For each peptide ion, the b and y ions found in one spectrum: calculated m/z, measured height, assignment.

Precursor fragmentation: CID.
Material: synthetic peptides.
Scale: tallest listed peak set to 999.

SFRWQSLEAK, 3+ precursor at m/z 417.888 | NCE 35
(147.113 41) <y1>
(174.100 4) <y3++>
(196.108 21) <b3++>
(218.150 273) <y2>
(230.642 21) <y4++>
(235.108 146) <b2>
(274.158 157) <y5++>
(289.148 90) <b4++>
(338.187 24) <y6++>
(347.193 102) <y3>
(353.177 249) <b5++>
(391.209 82) <b3>
(431.227 53) <y7++>
(453.235 45) <b7++>
(460.277 194) <y4>
(509.277 999) <y8++>
(517.756 133) <b8++>
(547.309 586) <y5>
(553.275 112) <b9++>
(577.288 65) <b4>
(582.812 188) <y9++>
(675.367 27) <y6>
(705.347 84) <b5>
(792.379 20) <b6>
(861.446 7) <y7>
(905.463 9) <b7>
(1034.505 1) <b8>

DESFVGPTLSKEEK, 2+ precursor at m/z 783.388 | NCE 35
(245.077 46) <b2>
(276.155 25) <y2>
(332.109 53) <b3>
(405.198 12) <y3>
(466.258 11) <y8++>
(479.177 54) <b4>
(494.769 24) <y9++>
(533.293 44) <y4>
(544.303 101) <y10++>
(578.246 43) <b5>
(581.293 5) <b11++>
(617.838 104) <y11++>
(620.325 129) <y5>
(635.267 29) <b6>
(645.814 5) <b12++>
(661.354 271) <y12++>
(710.336 1) <b13++>
(725.875 276) <y13++>
(733.409 31) <y6>
(833.368 3) <b8>
(834.457 24) <y7>
(931.509 312) <y8>
(946.452 11) <b9>
(988.531 999) <y9>
(1033.484 13) <b10>
(1087.599 243) <y10>
(1161.579 6) <b11>
(1234.668 27) <y11>
(1290.621 119) <b12>
(1321.700 14) <y12>
(1419.664 65) <b13>

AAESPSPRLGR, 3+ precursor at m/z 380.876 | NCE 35
(143.081 106) <b2>
(173.116 1) <y3++>
(175.119 1) <y1>
(232.140 1) <y2>
(251.166 1) <y4++>
(272.124 27) <b3>
(299.693 5) <y5++>
(343.209 14) <y6++>
(345.224 1) <y3>
(359.156 26) <b4>
(391.735 131) <y7++>
(435.251 255) <y8++>
(455.243 1) <b9++>
(456.209 1) <b5>
(483.754 1) <b10++>
(499.773 999) <y9++>
(535.291 75) <y10++>
(598.378 1) <y5>
(685.410 1) <y6>

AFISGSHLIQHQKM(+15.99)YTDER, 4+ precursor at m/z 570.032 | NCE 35
(175.119 56) <y1>
(210.098 4) <y3++>
(219.113 786) <b2>
(304.162 999) <y2>
(320.148 2) <y7+++>
(332.197 220) <b3>
(342.153 3) <y5++>
(350.674 7) <b7++>
(407.216 25) <b8++>
(408.521 16) <y9+++>
(415.671 32) <y6++>
(419.188 120) <y3>
(419.229 120) <b4>
(451.207 22) <y10+++>
(463.758 17) <b9++>
(476.250 39) <b5>
(479.719 36) <y7++>
(488.902 35) <y11+++>
(520.236 44) <y4>
(532.277 42) <b14+++>
(543.748 196) <y8++>
(596.317 38) <b11++>
(601.293 222) <y14+++>
(612.277 84) <y9++>
(660.346 143) <b12++>
(676.307 161) <y10++>
(683.299 85) <y5>
(687.006 265) <y17+++>
(700.341 25) <b7>
(701.670 32) <b18+++>
(724.394 64) <b13++>
(732.849 168) <y11++>
(789.391 112) <y12++>
(797.912 22) <b14++>
(813.425 50) <b8>
(830.335 31) <y6>
(857.920 17) <y13++>
(879.443 272) <b15++>
(901.436 3) <y14++>
(926.509 9) <b9>
(929.947 42) <y15++>
(929.967 42) <b16++>
(958.430 15) <y7>
(973.463 24) <y16++>
(1052.002 1) <b18++>
(1054.568 8) <b10>
(1103.539 3) <y18++>
(1223.547 2) <y9>

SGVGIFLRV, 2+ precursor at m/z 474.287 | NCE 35
(145.061 7) <b2>
(244.129 149) <b3>
(267.674 1) <y4++>
(274.187 135) <y2>
(301.151 107) <b4>
(324.216 9) <y5++>
(352.726 3) <y6++>
(387.271 232) <y3>
(402.261 267) <y7++>
(414.235 573) <b5>
(415.748 711) <b8++>
(430.771 7) <y8++>
(534.340 999) <y4>
(561.303 101) <b6>
(647.424 154) <y5>
(674.387 69) <b7>
(704.445 695) <y6>
(803.514 27) <y7>
(830.488 83) <b8>
(860.535 3) <y8>

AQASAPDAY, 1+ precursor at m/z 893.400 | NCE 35
(253.118 4) <y2>
(271.140 5) <b3>
(358.172 6) <b4>
(368.145 9) <y3>
(429.209 116) <b5>
(465.198 999) <y4>
(526.262 5) <b6>
(536.235 133) <y5>
(623.267 130) <y6>
(641.289 46) <b7>
(694.304 479) <y7>
(712.326 337) <b8>
(822.363 4) <y8>

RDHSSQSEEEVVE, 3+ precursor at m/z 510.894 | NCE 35
(148.060 45) <y1>
(205.101 1) <b3++>
(247.129 95) <y2>
(272.135 1) <b2>
(292.133 1) <b5++>
(346.197 5) <y3>
(356.162 1) <b6++>
(399.678 1) <b7++>
(409.194 1) <b3>
(464.199 4) <b8++>
(475.240 3) <y4>
(496.226 5) <b4>
(528.721 7) <b9++>
(583.258 1) <b5>
(593.242 56) <b10++>
(604.282 1) <y5>
(630.273 1) <y11++>
(642.776 478) <b11++>
(687.786 1) <y12++>
(692.310 999) <b12++>
(711.317 1) <b6>
(733.325 1) <y6>
(798.349 1) <b7>
(820.357 1) <y7>
(927.391 1) <b8>
(948.416 1) <y8>
(1056.434 1) <b9>
(1284.545 1) <b11>

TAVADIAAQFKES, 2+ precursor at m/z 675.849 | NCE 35
(235.092 115) <y2>
(272.160 88) <b3>
(343.198 80) <b4>
(355.179 4) <y6++>
(363.187 357) <y3>
(447.240 6) <y8++>
(458.225 127) <b5>
(510.256 470) <y4>
(540.272 19) <y10++>
(558.806 344) <b11++>
(571.309 343) <b6>
(589.806 128) <y11++>
(623.327 999) <b12++>
(625.325 76) <y12++>
(638.314 296) <y5>
(642.346 344) <b7>
(709.352 477) <y6>
(713.383 238) <b8>
(780.389 519) <y7>
(841.441 437) <b9>
(893.473 148) <y8>
(988.510 950) <b10>
(1008.500 220) <y9>
(1079.537 237) <y10>
(1116.605 912) <b11>
(1178.605 108) <y11>
(1245.647 32) <b12>
(1249.642 2) <y12>

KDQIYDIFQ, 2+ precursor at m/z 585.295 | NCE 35
(243.140 1) <b4++>
(244.129 9) <b2>
(294.145 635) <y2>
(372.188 34) <b3>
(407.229 81) <y3>
(438.727 16) <b7++>
(485.272 385) <b4>
(512.261 48) <b8++>
(522.256 401) <y4>
(648.335 492) <b5>
(685.319 373) <y5>
(763.362 155) <b6>
(798.403 65) <y6>
(876.446 999) <b7>
(926.462 13) <y7>
(1023.515 991) <b8>
(1041.489 4) <y8>

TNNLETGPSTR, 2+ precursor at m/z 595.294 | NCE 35
(175.119 20) <y1>
(216.098 239) <b2>
(259.140 1) <y5++>
(276.167 37) <y2>
(330.141 177) <b3>
(363.199 17) <y3>
(430.727 6) <y8++>
(443.225 361) <b4>
(460.251 367) <y4>
(487.749 50) <y9++>
(517.273 607) <y5>
(544.770 23) <y10++>
(572.267 353) <b5>
(618.321 839) <y6>
(673.315 148) <b6>
(730.337 92) <b7>
(747.363 999) <y7>
(827.389 9) <b8>
(860.447 270) <y8>
(914.421 26) <b9>
(974.490 355) <y9>
(1015.469 19) <b10>